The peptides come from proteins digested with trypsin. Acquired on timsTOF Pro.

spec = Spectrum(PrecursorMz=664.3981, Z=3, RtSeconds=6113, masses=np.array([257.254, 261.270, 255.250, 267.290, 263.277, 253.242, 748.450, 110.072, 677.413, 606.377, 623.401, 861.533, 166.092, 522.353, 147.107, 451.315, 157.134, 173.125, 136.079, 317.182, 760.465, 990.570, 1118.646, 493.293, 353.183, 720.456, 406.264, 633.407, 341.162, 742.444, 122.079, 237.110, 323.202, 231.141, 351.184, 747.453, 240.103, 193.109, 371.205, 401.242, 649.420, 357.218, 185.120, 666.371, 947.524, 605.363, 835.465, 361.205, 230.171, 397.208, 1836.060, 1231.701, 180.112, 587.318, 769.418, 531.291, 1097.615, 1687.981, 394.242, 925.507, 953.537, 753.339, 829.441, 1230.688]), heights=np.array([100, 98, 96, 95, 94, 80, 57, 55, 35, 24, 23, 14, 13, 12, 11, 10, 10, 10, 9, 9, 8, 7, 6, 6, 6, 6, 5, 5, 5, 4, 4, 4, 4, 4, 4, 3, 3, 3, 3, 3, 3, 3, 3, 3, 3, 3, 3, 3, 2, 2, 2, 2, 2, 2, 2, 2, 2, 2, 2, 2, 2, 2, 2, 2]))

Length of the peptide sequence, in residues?
A total of 13 residues.

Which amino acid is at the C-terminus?
Lysine (K)

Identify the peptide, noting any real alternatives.
  [TMTpro]-TSLAALEQIHTAK[TMTpro] 99%

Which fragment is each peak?
| m/z | ion |
|---|---|
| 451.315 | y1 |
| 522.353 | y2 |
| 623.401 | y3 |
| 760.465 | y4 |
| 406.264 | b1 |
| 493.293 | b2 |
| 606.377 | b3 |
| 677.413 | b4 |
| 748.450 | b5 |
| 861.533 | b6 |
| 990.570 | b7 |
| 1118.646 | b8 |
| 1231.701 | b9 |
| 742.444 | y4-18 |
| 649.420 | a4 |
| 720.456 | a5 |
| 110.072 | Imm-H |

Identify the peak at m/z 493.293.
It is b2 at m/z 493.293: the first 2 residues (TS), charge 1+.

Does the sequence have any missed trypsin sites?
No.